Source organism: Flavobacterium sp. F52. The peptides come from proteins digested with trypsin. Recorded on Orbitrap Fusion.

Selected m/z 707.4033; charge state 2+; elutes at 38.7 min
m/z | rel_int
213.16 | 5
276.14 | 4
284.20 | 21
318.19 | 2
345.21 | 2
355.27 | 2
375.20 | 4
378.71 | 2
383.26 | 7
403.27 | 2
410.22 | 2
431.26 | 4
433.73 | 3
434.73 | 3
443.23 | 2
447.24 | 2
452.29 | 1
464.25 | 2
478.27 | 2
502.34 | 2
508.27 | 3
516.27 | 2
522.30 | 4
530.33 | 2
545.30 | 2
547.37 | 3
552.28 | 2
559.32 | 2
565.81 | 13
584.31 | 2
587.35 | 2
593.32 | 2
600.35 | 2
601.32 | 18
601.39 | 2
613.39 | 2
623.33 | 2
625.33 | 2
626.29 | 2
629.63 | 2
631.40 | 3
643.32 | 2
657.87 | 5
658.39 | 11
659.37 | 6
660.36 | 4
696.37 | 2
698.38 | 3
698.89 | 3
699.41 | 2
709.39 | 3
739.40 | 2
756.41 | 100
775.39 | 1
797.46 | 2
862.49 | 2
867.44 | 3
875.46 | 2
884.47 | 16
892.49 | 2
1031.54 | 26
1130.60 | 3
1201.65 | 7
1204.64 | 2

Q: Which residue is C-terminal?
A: Arginine (R).

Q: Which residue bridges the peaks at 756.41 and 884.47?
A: A gap of 128.06 fits glutamine (Q), residue mass 128.06.

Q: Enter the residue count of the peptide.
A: 12 amino acid residues.

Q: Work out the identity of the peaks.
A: 213.16 (b2); 284.20 (b3); 355.27 (a4); 375.20 (int(VFQ)); 378.71 (y6²⁺); 383.26 (b4); 431.26 (int(LAVF)); 433.73 (y7-H2O²⁺); 516.27 (y8²⁺); 522.30 (y4); 530.33 (b5); 565.81 (y9²⁺); 601.32 (y10²⁺); 657.87 (y11²⁺); 658.39 (b6); 698.89 (parent-NH3²⁺); 756.41 (y6); 867.44 (y7-NH3); 875.46 (b8-NH3); 884.47 (y7); 892.49 (b8); 1031.54 (y8); 1130.60 (y9); 1201.65 (y10)

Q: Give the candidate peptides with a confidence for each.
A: {"VLAVFQPHLFSR": "confident, 99%"}

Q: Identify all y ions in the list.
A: y4, y6, y7, y8, y9, y10 and y11.

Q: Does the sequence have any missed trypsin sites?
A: No site was missed.

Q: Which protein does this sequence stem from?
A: UDP-N-acetylmuramate--L-alanine ligase (murC, A0A2N9P7T8, Flavobacterium columnare), residues 346 to 357.